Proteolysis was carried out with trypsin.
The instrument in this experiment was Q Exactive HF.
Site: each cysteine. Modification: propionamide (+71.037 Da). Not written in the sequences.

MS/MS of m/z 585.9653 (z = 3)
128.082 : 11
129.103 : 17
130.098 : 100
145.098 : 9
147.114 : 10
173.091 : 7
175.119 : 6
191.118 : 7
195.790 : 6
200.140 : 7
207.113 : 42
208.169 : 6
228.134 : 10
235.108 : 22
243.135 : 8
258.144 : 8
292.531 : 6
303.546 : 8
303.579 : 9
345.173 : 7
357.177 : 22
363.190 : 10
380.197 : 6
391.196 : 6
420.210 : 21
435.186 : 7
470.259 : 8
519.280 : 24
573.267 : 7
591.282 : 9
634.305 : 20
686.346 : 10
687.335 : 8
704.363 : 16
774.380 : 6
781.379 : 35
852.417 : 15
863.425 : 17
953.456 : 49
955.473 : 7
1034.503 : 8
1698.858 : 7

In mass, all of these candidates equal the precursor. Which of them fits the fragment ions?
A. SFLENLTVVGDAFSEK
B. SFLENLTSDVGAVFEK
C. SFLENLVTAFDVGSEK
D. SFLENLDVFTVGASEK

C, sequence SFLENLVTAFDVGSEK. The number of matched b and y ions is 6 for A, 4 for B, 12 for C and 5 for D.

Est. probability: 99%
Explained peaks:
  953.456 y9
  207.113 a2
  781.379 y7
  519.280 y5
  235.108 b2
  357.177 int(LEN)
  420.210 y4
  634.305 y6
  129.103 y1-18
  704.363 b6
  852.417 y8
  147.114 y1
  363.190 y3
  686.346 b6-18
  228.134 int(NL)
  591.282 b5
  1034.503 y10-18
  243.135 int(LE)
  687.335 b6-17
  258.144 y2-18
  173.091 y3-18^2
  345.173 y3-18
  573.267 b5-18
  200.140 int(NL-28)
  391.196 y7^2